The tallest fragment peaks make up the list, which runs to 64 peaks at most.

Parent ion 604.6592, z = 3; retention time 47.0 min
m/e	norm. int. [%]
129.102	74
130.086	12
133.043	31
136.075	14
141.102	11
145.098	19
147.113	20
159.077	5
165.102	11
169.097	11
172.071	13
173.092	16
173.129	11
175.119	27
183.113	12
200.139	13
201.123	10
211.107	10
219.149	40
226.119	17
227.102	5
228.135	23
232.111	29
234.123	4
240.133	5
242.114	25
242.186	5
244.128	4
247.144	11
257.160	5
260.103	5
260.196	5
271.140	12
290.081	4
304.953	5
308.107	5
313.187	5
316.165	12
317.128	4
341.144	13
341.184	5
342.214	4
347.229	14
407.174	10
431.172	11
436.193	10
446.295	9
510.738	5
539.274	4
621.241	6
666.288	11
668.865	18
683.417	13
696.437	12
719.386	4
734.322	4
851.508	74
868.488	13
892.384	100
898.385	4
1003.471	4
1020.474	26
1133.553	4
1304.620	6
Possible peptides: {"INFTPQDKGN(deam)HIVSIK": 0.95}
Precursor error: -1.1 ppm; Intensity explained: 25%; Bonds covered: 9 of 15; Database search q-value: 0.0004; Protein match: Filamin-A (DPMN_032751, A0A9D4RKE0); Residues: 409-424; Observed mass: 1810.956 Da; Stretches of unproven order: I1-N2, P5-K8, G9-N10, H11-I12
Explained peaks: y1 147.11 | y2 260.20 | y3 347.23 | y4 446.30 | y6 696.44 | y8 868.49 | y12++ 668.87 | y13++ 719.39 | b2 228.14 | y1-H2O 129.10 | y1-NH3 130.09 | y2-H2O 242.19 | b2-NH3 211.11 | a2 200.14

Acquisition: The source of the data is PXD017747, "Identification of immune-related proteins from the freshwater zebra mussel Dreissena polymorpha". Taxonomy: Dreissena polymorpha. Digestion protease: trypsin. Measurements were performed with Q Exactive HF as the instrument.